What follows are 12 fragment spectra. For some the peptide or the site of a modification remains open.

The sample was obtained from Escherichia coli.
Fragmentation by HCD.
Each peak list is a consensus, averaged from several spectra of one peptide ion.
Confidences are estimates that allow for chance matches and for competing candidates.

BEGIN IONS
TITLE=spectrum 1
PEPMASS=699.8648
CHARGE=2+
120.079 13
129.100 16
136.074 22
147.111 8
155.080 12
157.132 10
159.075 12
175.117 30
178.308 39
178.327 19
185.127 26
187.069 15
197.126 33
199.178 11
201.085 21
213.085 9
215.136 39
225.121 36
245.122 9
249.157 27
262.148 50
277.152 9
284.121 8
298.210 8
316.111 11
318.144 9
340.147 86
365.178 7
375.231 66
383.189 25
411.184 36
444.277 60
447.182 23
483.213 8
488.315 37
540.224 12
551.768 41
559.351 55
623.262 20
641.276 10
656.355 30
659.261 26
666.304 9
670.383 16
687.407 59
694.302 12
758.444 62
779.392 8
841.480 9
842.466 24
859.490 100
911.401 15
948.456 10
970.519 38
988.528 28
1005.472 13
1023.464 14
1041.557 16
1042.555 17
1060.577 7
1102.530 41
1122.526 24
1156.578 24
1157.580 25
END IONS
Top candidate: E[-18.0106]LDAETAQAIISR
Posterior probability: 99%
Peak assignments: 859.490 -> y8; 340.147 -> b3; 375.231 -> y3; 758.444 -> y7; 687.407 -> y6; 559.351 -> y5; 262.148 -> y2; 970.519 -> y9-H2O; 488.315 -> y4; 411.184 -> b4; 225.121 -> b2; 197.126 -> a2; 175.117 -> y1; 988.528 -> y9; 185.127 -> AI internal; 383.189 -> a4; 1157.580 -> y11-H2O M+1; 842.466 -> y8-NH3; 1156.578 -> y11-H2O; 201.085 -> AE internal; 623.262 -> b6-H2O; 1042.555 -> y10-H2O M+1; 1041.557 -> y10-H2O; 670.383 -> y6-NH3; 187.069 -> DA internal; 911.401 -> b9; 159.075 -> DA-CO internal; 540.224 -> b5; 694.302 -> b7-H2O; 316.111 -> DAE internal; 641.276 -> b6; 157.132 -> AI-CO internal; 841.480 -> y8-H2O; 245.122 -> y2-NH3; 298.210 -> AII internal

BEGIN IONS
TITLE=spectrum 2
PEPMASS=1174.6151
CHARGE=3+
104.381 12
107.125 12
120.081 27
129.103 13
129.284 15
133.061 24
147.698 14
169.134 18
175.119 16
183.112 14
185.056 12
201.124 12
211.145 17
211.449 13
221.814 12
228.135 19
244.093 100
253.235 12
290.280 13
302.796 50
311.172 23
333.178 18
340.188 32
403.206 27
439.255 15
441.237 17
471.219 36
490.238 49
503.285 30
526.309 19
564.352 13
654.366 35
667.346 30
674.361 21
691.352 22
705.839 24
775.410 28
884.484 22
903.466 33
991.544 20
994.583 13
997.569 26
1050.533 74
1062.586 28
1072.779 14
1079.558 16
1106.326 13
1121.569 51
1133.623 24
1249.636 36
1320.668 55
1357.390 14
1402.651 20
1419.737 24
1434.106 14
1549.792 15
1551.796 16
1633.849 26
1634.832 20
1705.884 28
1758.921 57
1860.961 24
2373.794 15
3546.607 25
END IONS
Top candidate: DQLN[+0.9840]PVPAMLLGALN[+0.9840]LTPIEVAQAFQTIASGGNR
Posterior probability: 90%
Peak assignments: 244.093 -> b2; 1050.533 -> y10; 1758.921 -> y17; 1320.668 -> y13; 1121.569 -> y11; 490.238 -> y5; 1249.636 -> y12; 903.466 -> y9; 340.188 -> PIE internal; 775.410 -> y8; 403.206 -> y4; 120.081 -> imm(F); 1860.961 -> b18; 1419.737 -> y14; 674.361 -> y7; 526.309 -> PAMLL internal; 441.237 -> TPIE internal; 211.145 -> PI internal; 175.119 -> y1; 1549.792 -> b15; 439.255 -> PIEV internal

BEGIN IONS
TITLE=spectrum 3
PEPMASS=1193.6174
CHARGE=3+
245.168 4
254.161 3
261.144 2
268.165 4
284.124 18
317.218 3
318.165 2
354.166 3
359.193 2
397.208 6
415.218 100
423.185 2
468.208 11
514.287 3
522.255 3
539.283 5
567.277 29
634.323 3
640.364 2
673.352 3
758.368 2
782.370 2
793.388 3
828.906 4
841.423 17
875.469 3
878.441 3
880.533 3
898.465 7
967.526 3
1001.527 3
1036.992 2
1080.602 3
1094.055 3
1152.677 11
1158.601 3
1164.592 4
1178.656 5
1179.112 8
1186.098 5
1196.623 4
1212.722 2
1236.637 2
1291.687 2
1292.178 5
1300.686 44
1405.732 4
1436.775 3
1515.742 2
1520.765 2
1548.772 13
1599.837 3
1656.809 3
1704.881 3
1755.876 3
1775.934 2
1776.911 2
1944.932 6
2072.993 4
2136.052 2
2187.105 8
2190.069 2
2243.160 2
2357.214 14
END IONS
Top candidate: DVLFNFN[+0.9840]KATLKPEGQAALDQLYSQLSNLDPK
Posterior probability: 45%
Next best: DVLFN[+0.9840]FNKATLKPEGQAALDQLYSQLSNLDPK [45%]
The site of the modification is ambiguous.
Peak assignments, assuming the first: 1300.686 -> y24++; 284.124 -> PEG internal; 2187.105 -> y20; 1292.178 -> y24-NH3++; 1405.732 -> y12; 1164.592 -> y10; 1001.527 -> y9; 1094.055 -> y20++; 673.352 -> y6; 1704.881 -> y15; 1520.765 -> y13; 359.193 -> y3; 1291.687 -> y24-H2O++; 1776.911 -> y16 M+1; 1775.934 -> y16

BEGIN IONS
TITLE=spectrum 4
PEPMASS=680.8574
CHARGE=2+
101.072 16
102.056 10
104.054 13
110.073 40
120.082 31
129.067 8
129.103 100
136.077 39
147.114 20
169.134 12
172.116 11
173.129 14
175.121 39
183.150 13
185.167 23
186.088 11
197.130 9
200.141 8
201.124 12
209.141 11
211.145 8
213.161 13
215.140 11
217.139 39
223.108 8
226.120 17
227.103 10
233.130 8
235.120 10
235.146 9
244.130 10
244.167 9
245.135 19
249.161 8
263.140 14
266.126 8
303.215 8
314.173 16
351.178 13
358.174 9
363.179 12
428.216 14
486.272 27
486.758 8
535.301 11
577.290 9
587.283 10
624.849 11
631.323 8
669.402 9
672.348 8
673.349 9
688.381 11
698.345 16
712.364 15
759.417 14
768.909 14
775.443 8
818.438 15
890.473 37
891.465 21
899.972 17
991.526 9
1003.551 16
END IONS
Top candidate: DNKLMAITPAMR
Posterior probability: 90%
Peak assignments: 175.121 -> y1; 890.473 -> y8; 891.465 -> y8 M+1; 1003.551 -> y9; 759.417 -> y7; 104.054 -> imm(M); 688.381 -> y6; 358.174 -> b3; 673.349 -> b6; 672.348 -> prec-NH3++

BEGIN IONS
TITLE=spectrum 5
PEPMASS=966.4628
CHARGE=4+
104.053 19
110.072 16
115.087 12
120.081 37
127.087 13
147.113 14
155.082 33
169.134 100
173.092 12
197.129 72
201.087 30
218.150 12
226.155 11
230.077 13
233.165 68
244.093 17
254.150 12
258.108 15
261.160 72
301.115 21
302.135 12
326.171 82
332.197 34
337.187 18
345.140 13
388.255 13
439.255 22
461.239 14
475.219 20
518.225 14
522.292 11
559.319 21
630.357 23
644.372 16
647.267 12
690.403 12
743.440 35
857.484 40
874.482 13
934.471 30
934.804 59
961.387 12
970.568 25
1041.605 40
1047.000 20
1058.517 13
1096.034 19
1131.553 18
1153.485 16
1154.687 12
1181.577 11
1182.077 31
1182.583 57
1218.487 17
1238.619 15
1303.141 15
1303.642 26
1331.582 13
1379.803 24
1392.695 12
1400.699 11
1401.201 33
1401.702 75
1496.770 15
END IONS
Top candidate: EQPQYEEN[+0.9840]EAIPVYDTSGPYGDPQIAINVQQGLAK
Posterior probability: 85%
Peak assignments: 1041.605 -> y10; 857.484 -> y8; 743.440 -> y7; 970.568 -> y9; 1379.803 -> y13; 644.372 -> y6; 258.108 -> b2; 147.113 -> y1; 388.255 -> y4; 690.403 -> y13++; 218.150 -> y2; 1154.687 -> y11

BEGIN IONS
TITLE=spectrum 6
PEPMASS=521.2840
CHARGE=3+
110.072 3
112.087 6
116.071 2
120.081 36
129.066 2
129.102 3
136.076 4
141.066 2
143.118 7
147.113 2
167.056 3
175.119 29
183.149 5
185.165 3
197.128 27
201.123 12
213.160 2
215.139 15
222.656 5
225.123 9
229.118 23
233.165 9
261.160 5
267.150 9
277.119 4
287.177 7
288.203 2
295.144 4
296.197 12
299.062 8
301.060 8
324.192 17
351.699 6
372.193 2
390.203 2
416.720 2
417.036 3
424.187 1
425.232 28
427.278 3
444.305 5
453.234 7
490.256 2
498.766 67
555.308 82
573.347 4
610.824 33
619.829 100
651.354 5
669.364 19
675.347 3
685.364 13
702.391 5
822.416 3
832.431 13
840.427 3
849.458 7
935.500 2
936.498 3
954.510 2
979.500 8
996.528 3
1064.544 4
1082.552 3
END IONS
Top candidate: E[-18.0106]LVELFFEEIRR
Posterior probability: 99%
Peak assignments: 619.829 -> y9++; 555.308 -> y8++; 498.766 -> y7++; 120.081 -> imm(F); 610.824 -> y9-H2O++; 175.119 -> y1; 425.232 -> y6++; 197.128 -> a2; 229.118 -> VE internal; 669.364 -> y10++; 324.192 -> b3; 832.431 -> y6-NH3; 685.364 -> y5-NH3; 201.123 -> VE-CO internal; 296.197 -> a3; 267.150 -> FF-CO internal; 225.123 -> b2; 233.165 -> LF-CO internal; 979.500 -> y7-NH3; 287.177 -> y4++; 453.234 -> b4; 849.458 -> y6; 351.699 -> y5++; 112.087 -> imm(R-NH3); 261.160 -> LF internal; 702.391 -> y5; 222.656 -> y3++; 444.305 -> y3; 573.347 -> y4; 295.144 -> FF internal; 277.119 -> FE internal; 427.278 -> y3-NH3; 996.528 -> y7; 185.165 -> LV-CO internal; 372.193 -> ELF-H2O internal; 390.203 -> ELF internal; 490.256 -> y7-NH3++; 416.720 -> y6-NH3++; 213.160 -> LV internal; 424.187 -> FFE internal

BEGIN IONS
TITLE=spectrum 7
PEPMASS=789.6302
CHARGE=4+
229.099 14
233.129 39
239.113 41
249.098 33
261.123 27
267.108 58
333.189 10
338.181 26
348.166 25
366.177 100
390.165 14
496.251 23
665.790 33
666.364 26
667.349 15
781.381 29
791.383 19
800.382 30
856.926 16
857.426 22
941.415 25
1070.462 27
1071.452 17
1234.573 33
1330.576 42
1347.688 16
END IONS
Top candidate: EHVPGLEILHTDEEIIPYEC[+57.0215]DGLSAYR
Posterior probability: 90%
Peak assignments: 366.177 -> b3; 267.108 -> b2; 1330.576 -> y11; 239.113 -> a2; 233.129 -> PY-CO internal; 665.790 -> y11++; 249.098 -> b2-H2O; 800.382 -> b14++; 781.381 -> y7; 261.123 -> PY internal; 1070.462 -> y9; 338.181 -> y2; 666.364 -> y6; 941.415 -> y8; 348.166 -> b3-H2O; 496.251 -> y4; 857.426 -> b15++ M+1; 791.383 -> b14-H2O++; 1071.452 -> y9 M+1; 856.926 -> b15++; 390.165 -> PYE internal

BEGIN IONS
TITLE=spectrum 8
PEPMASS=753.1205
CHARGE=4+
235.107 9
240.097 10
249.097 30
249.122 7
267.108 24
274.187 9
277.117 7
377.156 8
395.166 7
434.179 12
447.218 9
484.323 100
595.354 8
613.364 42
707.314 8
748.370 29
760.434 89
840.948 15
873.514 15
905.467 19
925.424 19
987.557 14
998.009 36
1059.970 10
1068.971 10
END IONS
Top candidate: EQHGSQWKFDVHTNAEQNLFEPIVR
Posterior probability: 90%
Peak assignments: 484.323 -> y4; 760.434 -> y6; 613.364 -> y5; 873.514 -> y7; 987.557 -> y8; 434.179 -> b4-H2O; 1059.970 -> b18-H2O++; 1068.971 -> b18++; 240.097 -> b2-H2O; 274.187 -> y2; 595.354 -> y5-H2O; 377.156 -> b3-H2O; 395.166 -> b3; 249.122 -> FE-CO internal; 277.117 -> FE internal

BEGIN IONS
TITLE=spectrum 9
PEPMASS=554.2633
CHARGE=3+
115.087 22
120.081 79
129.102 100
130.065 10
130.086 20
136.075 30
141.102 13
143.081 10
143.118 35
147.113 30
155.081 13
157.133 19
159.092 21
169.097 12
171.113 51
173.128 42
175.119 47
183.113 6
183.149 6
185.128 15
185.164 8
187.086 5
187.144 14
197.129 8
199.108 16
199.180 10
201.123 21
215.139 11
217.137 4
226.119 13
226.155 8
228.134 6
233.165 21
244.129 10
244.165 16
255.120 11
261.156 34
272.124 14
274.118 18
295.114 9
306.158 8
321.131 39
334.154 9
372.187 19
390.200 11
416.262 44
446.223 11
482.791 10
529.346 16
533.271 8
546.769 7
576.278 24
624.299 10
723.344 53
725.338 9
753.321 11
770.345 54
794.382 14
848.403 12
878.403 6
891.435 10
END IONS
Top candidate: DWKPENPAFWENK
Posterior probability: 99%
Peak assignments: 129.102 -> y1-H2O; 120.081 -> imm(F); 770.345 -> b6; 723.344 -> y5; 261.156 -> y2; 147.113 -> y1; 576.278 -> y4; 159.092 -> imm(W); 130.086 -> y1-NH3; 372.187 -> y3-H2O; 274.118 -> a2; 794.382 -> y6; 446.223 -> y7++; 753.321 -> b6-NH3; 390.200 -> y3; 244.129 -> y2-NH3; 891.435 -> y7

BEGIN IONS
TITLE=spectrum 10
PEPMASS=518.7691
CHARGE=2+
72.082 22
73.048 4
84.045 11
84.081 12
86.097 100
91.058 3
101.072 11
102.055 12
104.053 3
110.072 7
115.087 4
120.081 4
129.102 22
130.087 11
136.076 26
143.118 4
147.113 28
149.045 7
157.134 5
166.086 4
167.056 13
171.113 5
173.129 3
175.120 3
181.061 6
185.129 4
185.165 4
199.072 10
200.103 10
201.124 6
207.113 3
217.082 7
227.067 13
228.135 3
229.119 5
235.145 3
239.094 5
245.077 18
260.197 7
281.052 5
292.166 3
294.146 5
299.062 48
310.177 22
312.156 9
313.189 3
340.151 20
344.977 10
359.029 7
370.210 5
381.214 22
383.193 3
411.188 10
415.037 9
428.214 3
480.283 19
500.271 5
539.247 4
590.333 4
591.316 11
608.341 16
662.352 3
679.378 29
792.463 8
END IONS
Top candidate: EDLAQVAYK
Posterior probability: 99%
Peak assignments: 86.097 -> imm(L/I); 679.378 -> y6; 147.113 -> y1; 136.076 -> imm(Y); 129.102 -> y1-H2O; 310.177 -> y2; 381.214 -> y3; 72.082 -> imm(V); 340.151 -> b3-H2O; 480.283 -> y4; 245.077 -> b2; 608.341 -> y5; 227.067 -> b2-H2O; 84.081 -> imm(K-NH3); 102.055 -> a1; 591.316 -> y5-NH3; 130.087 -> y1-NH3; 84.045 -> imm(E-H2O); 101.072 -> imm(Q); 200.103 -> AQ internal; 411.188 -> b4-H2O; 792.463 -> y7; 217.082 -> a2; 201.124 -> DL-CO internal; 157.134 -> LA-CO internal; 229.119 -> DL internal; 370.210 -> AQVA internal; 171.113 -> VA internal; 185.129 -> LA internal; 143.118 -> VA-CO internal; 539.247 -> b5-H2O; 662.352 -> y6-NH3; 313.189 -> LAQ internal; 228.135 -> QV internal; 292.166 -> y2-H2O; 428.214 -> DLAQ internal

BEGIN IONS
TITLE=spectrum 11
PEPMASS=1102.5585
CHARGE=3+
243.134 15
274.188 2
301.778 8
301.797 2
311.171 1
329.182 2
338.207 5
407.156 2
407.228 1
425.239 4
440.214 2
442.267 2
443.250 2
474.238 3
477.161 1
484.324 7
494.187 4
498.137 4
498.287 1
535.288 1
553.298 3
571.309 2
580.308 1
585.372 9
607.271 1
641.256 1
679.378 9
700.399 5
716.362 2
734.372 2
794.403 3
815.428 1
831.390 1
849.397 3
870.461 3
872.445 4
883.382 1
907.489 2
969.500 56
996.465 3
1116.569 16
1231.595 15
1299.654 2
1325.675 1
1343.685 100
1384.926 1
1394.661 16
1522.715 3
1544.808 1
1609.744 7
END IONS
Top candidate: ELLELVEMEVRELLSQYDFPGDDTPIVR
Posterior probability: 90%
Peak assignments: 969.500 -> y9; 1116.569 -> y10; 1394.661 -> y12; 243.134 -> b2; 1231.595 -> y11; 585.372 -> y5; 484.324 -> y4; 1609.744 -> y14; 338.207 -> b3-H2O; 700.399 -> y6; 872.445 -> y8; 494.187 -> SQYD internal; 1522.715 -> y13; 274.188 -> y2; 329.182 -> LSQ internal; 442.267 -> LLSQ internal; 443.250 -> ELLS internal; 407.156 -> QYD internal; 311.171 -> LSQ-H2O internal; 815.428 -> y7

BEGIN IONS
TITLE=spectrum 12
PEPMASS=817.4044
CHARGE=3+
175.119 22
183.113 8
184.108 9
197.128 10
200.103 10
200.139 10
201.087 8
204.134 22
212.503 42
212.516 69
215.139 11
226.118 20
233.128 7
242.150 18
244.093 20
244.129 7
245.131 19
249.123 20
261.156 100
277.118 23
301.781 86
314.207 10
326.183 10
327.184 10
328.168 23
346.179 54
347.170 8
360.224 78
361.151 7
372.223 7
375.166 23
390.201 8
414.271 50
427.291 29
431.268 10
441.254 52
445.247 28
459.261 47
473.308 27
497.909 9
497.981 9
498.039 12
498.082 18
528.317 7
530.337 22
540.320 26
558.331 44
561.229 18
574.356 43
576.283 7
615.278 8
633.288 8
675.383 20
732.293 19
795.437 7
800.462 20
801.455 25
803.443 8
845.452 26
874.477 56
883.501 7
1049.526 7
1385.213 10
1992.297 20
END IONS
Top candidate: EFINELPYNADNGVAQFNPLGK
Posterior probability: 90%
Peak assignments: 874.477 -> y8; 414.271 -> y4; 277.118 -> b2; 204.134 -> y2; 675.383 -> y6; 249.123 -> a2; 390.201 -> b3; 615.278 -> b5-H2O; 633.288 -> b5; 803.443 -> y7; 528.317 -> y5